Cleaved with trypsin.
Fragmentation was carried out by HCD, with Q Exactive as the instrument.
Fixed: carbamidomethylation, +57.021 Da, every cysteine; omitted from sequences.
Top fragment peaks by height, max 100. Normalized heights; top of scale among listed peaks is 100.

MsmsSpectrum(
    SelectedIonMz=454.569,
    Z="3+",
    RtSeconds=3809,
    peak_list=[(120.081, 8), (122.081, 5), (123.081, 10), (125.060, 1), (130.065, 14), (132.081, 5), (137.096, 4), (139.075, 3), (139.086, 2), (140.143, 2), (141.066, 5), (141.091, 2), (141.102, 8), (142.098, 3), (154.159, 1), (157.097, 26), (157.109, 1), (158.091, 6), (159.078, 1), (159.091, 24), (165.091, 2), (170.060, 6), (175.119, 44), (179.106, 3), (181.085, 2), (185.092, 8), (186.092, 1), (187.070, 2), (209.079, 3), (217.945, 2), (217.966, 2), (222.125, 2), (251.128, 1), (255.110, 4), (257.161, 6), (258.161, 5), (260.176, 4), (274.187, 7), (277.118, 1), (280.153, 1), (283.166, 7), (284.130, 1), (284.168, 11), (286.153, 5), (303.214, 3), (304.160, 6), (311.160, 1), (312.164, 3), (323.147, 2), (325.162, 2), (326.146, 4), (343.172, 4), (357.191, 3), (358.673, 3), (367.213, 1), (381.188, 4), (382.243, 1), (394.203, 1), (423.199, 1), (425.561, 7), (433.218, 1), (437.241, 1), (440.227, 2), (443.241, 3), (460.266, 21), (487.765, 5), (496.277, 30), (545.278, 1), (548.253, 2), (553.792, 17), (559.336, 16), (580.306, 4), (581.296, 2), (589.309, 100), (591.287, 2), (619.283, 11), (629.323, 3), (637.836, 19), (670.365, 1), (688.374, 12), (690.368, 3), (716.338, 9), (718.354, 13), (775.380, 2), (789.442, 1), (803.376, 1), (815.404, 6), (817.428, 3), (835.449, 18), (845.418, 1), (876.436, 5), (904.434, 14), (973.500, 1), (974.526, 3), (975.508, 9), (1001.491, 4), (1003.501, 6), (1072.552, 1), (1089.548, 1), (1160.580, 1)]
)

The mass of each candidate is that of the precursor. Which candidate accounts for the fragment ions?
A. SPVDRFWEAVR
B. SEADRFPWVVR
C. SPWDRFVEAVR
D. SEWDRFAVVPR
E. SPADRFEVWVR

Best fit: E
For the b and y ions, the match counts are 5 for A, 5 for B, 6 for C, 2 for D and 12 for E.

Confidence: 99%
Peak labels: y1+ 175.119 | y2+ 274.187 | y3+ 460.266 | y4+ 559.336 | y5+ 688.374 | y6+ 835.449 | y7++ 496.277 | y8++ 553.792 | y9++ 589.309 | y10++ 637.836 | y10+++ 425.561 | b2+ 185.092 | b7+ 803.376 | y1-H2O+ 157.109 | y1-NH3+ 158.091 | y2-NH3+ 257.161 | y3-NH3+ 443.241 | y3-NH3++ 222.125 | y5-H2O+ 670.365 | y6-H2O+ 817.428 | y7-NH3+ 974.526 | y7-NH3++ 487.765 | y8-NH3+ 1089.548 | y8-NH3++ 545.278 | y9-NH3+ 1160.580 | y9-H2O++ 580.306 | y10-NH3++ 629.323 | a2+ 157.097 | int. AD-CO 159.078 | int. AD 187.070 | int. VW-CO 258.161 | int. FE 277.118 | int. VW 286.153 | int. ADR 343.172 | int. RFE 433.218 | int. PADR 440.227 | int. PADRFE 716.338 | immonium F 120.081 | immonium W 159.091